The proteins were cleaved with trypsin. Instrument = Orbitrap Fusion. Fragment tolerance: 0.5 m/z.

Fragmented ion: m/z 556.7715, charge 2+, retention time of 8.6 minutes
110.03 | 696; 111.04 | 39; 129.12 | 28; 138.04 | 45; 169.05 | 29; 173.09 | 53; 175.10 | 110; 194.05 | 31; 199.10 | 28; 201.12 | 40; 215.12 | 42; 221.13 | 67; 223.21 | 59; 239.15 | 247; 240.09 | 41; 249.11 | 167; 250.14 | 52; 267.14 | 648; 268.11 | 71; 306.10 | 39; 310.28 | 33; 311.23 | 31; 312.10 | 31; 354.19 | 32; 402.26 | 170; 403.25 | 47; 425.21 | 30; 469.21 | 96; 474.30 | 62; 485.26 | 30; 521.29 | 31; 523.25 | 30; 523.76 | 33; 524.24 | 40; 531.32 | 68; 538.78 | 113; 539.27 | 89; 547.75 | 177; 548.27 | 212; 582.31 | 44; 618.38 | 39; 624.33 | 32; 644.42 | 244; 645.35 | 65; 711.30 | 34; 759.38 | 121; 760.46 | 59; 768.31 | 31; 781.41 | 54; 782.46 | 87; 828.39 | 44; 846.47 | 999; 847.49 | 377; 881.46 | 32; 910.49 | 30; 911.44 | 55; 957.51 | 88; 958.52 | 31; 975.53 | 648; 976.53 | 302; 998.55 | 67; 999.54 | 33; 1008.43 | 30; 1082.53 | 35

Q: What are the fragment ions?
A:
846.47: y8
267.14: b2
975.53: y9
847.49: y8 M+1
976.53: y9 M+1
239.15: a2
644.42: y6
547.75: prec-H2O^2
402.26: y4
249.11: b2-H2O
759.38: y7
175.10: y1
469.21: b4
957.51: y9-H2O
531.32: y5
645.35: y6 M+1
760.46: y7 M+1
403.25: y4 M+1
828.39: y8-H2O
582.31: b5
215.12: y2-NH3
711.30: b6
354.19: b3
881.46: b8
768.31: b7
910.49: a9

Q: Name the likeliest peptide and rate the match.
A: HESDIEGLGR
Confidence: 0.99
Alternative assignments: none

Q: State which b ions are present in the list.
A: b2, b3, b4, b5, b6, b7 and b8.